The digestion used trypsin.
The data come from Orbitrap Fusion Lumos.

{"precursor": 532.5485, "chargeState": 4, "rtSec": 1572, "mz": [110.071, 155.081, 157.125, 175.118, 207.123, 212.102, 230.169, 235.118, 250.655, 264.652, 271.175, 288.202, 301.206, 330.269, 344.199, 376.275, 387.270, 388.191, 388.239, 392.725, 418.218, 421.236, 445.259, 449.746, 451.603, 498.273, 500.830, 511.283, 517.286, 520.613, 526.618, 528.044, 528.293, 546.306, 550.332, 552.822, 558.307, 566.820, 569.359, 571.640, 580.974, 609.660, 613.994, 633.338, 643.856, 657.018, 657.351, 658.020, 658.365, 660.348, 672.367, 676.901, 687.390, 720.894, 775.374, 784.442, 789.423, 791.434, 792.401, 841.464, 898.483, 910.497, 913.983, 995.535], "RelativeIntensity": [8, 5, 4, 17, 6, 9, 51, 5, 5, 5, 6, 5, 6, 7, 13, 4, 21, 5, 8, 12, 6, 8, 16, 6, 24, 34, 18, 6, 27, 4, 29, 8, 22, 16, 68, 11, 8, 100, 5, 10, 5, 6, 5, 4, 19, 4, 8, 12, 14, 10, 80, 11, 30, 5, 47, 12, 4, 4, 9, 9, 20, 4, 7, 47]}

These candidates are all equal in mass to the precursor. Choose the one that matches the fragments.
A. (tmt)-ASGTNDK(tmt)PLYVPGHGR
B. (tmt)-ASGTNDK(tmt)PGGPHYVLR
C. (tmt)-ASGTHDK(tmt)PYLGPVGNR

Option B.

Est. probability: 99%
Marked peaks: y1 (175.12) | y2 (288.20) | y3 (387.27) | y4 (550.33) | y5 (687.39) | y5++ (344.20) | y6 (784.44) | y6++ (392.73) | y7 (841.46) | y7++ (421.24) | y8 (898.48) | y8++ (449.75) | y9 (995.54) | y9++ (498.27) | y10++ (676.90) | y10+++ (451.60) | y12++ (791.43) | y15++ (913.98) | y15+++ (609.66) | b1 (301.21) | b2 (388.24) | b3 (445.26) | b4 (546.31) | b5 (660.35) | b6 (775.37) | b7++ (566.82) | b9++ (643.86) | b10++ (672.37) | b11++ (720.89) | b12++ (789.42) | b12+++ (526.62) | b13+++ (580.97) | b14+++ (613.99) | y2-NH3 (271.18) | b7-NH3++ (558.31) | precursor-H2O++++ (528.04) | precursor-NH3++++ (528.29) | internal-PG (155.08) | internal-PH-CO (207.12) | internal-PGG (212.10) | internal-PH (235.12) | internal-K(tmt)PGG (569.36) | imm(H) (110.07) | tag ion (230.17)